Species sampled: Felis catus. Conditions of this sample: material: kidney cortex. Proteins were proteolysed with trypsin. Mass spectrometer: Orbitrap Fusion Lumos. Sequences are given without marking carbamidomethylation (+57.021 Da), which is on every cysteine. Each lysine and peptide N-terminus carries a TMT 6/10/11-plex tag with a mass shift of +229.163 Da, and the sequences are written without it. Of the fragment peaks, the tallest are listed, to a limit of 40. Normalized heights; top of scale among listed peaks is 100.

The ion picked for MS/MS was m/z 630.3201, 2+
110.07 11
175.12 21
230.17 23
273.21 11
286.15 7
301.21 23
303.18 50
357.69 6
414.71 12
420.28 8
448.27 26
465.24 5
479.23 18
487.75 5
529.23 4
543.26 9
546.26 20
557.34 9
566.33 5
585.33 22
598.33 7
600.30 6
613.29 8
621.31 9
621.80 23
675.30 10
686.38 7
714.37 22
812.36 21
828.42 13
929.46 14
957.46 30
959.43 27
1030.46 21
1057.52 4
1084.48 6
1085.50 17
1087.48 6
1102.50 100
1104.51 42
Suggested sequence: AFHENEQR
Match probability: 0.99
Alternative assignments: nothing close
Modified residues: only the fixed ones
Theoretical neutral mass: 1258.6257 Da
Error: -0.1 ppm
Share of listed intensity explained: 66%
Backbone bonds with an ion: 7 of 7
Source protein: Albumin (ALB, P49064)
Location: 150-157
Peptide ends: one end was not made by the enzyme
Assigned peaks: 110.07 immonium H | 175.12 y1 | 230.17 tag ion | 273.21 a1 | 286.15 y2-NH3 | 301.21 b1 | 303.18 y2 | 357.69 b4^2 | 414.71 b5^2 | 420.28 a2 | 448.27 b2 | 479.23 b6^2 | 529.23 y4-NH3 | 543.26 b7^2 | 546.26 y4 | 557.34 a3 | 585.33 b3 | 621.31 prec-H2O^2 | 621.80 prec-NH3^2 | 675.30 y5 | 686.38 a4 | 714.37 b4 | 812.36 y6 | 828.42 b5 | 929.46 a6 | 957.46 b6 | 959.43 y7